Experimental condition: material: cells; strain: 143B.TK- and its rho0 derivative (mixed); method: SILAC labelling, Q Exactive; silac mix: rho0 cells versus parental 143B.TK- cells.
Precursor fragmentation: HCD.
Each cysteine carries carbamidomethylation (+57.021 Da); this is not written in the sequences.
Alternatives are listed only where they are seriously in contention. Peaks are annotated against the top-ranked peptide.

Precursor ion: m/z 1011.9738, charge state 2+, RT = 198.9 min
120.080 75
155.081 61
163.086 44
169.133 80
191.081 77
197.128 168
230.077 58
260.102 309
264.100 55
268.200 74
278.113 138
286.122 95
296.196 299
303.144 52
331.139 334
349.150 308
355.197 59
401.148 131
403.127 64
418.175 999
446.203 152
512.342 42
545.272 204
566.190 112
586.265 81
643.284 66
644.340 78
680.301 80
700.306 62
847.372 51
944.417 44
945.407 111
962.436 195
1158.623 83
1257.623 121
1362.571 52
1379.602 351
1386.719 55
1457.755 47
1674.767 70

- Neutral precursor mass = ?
  The value is 2021.933 Da, the product of (m/z − 1.00728) and 2.

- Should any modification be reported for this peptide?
  Yes, specifically carbamylation on the N-terminus.

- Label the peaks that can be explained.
  y2: 264.10
y4: 418.18
y6: 586.27
y7: 643.28
y8: 700.31
y9: 847.37
y14: 1379.60
b1: 191.08
b2: 278.11
b3: 349.15
b4: 446.20
b5: 545.27
b6: 644.34
y4-NH3: 401.15
y14-NH3: 1362.57
b2-H2O: 260.10
b3-H2O: 331.14
a1: 163.09
int GP: 155.08
int PV-CO: 169.13
int PV: 197.13
int PGM: 286.12
int PVV: 296.20
int SAPV: 355.20
int PSSFNF: 680.30
immonium F: 120.08

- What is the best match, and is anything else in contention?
  [+43.0058]-FSAPVVPSSFNFGGPAPGMN [0.99]

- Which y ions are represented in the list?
  y2, y4, y6, y7, y8, y9 and y14.

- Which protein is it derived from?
  Importin-7 (IPO7, O95373), residues 1019 to 1038.

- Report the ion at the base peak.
  m/z 418.175 represents y4, namely the last 4 residues (PGMN), charge 1+.